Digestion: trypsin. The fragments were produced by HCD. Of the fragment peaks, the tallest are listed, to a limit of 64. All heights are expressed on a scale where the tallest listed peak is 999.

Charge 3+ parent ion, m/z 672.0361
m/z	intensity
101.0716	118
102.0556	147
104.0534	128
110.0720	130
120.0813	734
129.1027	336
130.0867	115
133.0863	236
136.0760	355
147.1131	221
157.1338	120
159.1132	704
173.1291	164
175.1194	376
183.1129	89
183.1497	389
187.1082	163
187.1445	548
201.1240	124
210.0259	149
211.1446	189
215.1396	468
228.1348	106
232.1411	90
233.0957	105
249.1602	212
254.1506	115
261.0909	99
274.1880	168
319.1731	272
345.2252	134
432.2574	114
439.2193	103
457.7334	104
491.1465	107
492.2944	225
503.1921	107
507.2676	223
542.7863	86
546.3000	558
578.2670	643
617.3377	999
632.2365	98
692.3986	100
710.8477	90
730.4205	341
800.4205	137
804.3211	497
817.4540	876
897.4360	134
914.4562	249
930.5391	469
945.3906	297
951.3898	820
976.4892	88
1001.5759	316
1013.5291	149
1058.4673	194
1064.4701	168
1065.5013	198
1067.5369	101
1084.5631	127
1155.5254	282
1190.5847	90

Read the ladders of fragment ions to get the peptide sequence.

Given a precursor m/z of 672.0361 and a charge of 3+, the neutral mass equals 2013.086 Da.

For the y series, read from the C-terminus and start from water plus a proton (19.018):
y1 175.1194: +156.1016 = R
y2 232.1411: +57.0217 = G
y3 319.1731: +87.0320 = S
y4 432.2574: +113.0843 = L/I
y5 546.3000: +114.0426 = N
y6 617.3377: +71.0377 = A
y7 730.4205: +113.0828 = L/I
y8 817.4540: +87.0335 = S
y9 930.5391: +113.0851 = L/I
y10 1001.5759: +71.0368 = A
Delta (MH+ - last y): 1012.52 = an open gap

b-ion ladder, read starting at the N-terminus, from a single proton (1.007):
b2 215.1396: +214.1323 = maybe L/I + T; order not shown
b(n) 800.4205: +585.2809 = an open gap
b(n) 914.4562: +114.0357 = N
b(n) 1013.5291: +99.0729 = V
b(n) 1084.5631: +71.0340 = A

Sequence with mass gaps: [214.1323 Da][585.2809 Da]NVALSLANLSGR. L is written for L/I.

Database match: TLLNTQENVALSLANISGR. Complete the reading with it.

TL accounts for the 214.1323 gap (calc. 214.132).
LNTQE accounts for the 585.2809 gap (calc. 585.276).
The peptide's calculated mass is 2013.085 Da.

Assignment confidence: high
Fragment annotation:
y1: 175.12
y2: 232.14
y3: 319.17
y4: 432.26
y5: 546.30
y6: 617.34
y7: 730.42
y8: 817.45
y9: 930.54
y10: 1001.58
b2: 215.14
b7: 800.42
b8: 914.46
b9: 1013.53
b10: 1084.56
b8-NH3: 897.44
b10-NH3: 1067.54
a2: 187.14
imm(Q): 101.07
imm(E): 102.06